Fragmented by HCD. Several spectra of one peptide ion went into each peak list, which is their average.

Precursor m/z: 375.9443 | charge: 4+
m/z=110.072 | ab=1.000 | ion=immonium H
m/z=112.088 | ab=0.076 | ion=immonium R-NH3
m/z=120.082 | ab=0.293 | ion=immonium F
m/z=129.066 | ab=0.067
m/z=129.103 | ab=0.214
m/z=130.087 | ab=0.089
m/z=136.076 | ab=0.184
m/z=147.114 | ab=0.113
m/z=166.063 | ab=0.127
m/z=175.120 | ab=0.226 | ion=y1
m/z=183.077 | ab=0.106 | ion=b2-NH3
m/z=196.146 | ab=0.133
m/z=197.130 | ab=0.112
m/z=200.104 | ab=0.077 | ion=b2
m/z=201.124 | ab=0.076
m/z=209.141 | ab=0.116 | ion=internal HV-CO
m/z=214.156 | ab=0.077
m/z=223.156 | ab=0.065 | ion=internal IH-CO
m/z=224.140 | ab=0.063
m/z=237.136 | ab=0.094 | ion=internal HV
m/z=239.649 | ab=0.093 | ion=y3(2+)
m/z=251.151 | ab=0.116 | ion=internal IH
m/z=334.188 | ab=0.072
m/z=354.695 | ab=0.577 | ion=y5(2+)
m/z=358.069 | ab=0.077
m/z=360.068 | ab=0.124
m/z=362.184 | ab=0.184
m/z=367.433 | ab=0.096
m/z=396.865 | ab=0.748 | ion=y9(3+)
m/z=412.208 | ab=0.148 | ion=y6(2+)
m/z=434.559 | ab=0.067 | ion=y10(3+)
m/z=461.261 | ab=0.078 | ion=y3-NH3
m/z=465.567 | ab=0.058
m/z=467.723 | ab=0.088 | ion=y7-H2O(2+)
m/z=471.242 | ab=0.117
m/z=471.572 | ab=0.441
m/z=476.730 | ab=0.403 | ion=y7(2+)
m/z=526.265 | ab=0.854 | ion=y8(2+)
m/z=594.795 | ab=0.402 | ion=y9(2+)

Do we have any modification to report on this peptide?
No.

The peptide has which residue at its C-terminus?
Arginine, R.

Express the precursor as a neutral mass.
That works out to 1499.748 Da: (m/z − 1.00728) × 4.

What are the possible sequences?
AQIHVEDTERFR
Probability: 0.99
Other contenders: none

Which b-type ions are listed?
b2.

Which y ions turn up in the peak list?
y1, y3, y5, y6, y7, y8, y9 and y10.

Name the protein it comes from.
Pyrimidine-specific ribonucleoside hydrolase RihA (rihA, P41409), residues 195 to 206.